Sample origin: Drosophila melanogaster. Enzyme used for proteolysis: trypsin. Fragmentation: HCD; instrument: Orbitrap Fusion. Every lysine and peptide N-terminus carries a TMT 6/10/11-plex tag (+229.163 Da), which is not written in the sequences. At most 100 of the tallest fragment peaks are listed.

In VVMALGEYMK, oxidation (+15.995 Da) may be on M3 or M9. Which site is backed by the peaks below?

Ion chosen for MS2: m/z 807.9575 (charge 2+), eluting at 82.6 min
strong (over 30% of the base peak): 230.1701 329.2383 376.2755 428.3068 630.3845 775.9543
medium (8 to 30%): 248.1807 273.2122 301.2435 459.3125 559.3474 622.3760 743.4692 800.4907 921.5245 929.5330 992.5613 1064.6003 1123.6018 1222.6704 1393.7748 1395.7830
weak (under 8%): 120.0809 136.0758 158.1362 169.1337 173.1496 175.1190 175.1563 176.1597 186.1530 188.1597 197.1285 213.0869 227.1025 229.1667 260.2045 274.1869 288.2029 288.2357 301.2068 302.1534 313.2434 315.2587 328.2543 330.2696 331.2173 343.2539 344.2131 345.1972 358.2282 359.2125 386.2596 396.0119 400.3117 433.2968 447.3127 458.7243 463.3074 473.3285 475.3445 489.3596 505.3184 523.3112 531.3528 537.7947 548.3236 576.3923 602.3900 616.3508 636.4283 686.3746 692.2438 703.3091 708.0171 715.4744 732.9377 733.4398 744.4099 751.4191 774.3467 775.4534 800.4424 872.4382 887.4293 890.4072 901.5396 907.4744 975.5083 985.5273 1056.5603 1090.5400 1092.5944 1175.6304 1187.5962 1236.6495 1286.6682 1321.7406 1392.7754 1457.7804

M9 fits b3 at 559.3474, b4 at 630.3845 and b5 at 743.4692; the alternative, M3, fails to. The modification is assigned to M9: VVMALGEYM[Oxidation]K.

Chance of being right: 99%
Annotation:
376.2755,y1
523.3112,y2
686.3746,y3
872.4382,y5
985.5273,y6
1056.5603,y7
1187.5962,y8
1286.6682,y9
329.2383,b1
428.3068,b2
559.3474,b3
630.3845,b4
743.4692,b5
800.4907,b6
929.5330,b7
1092.5944,b8
459.3125,y2-CH4SO
622.3760,y3-CH4SO
751.4191,y4-CH4SO
921.5245,y6-CH4SO
992.5613,y7-CH4SO
1123.6018,y8-CH4SO
1222.6704,y9-CH4SO
1175.6304,b9-CH4SO
301.2435,a1
400.3117,a2
531.3528,a3
602.3900,a4
715.4744,a5
901.5396,a7
1064.6003,a8
775.9543,parent-CH4SO^2+
302.1534,VMA internal
136.0758,imm(Y)
230.1701,cleaved tag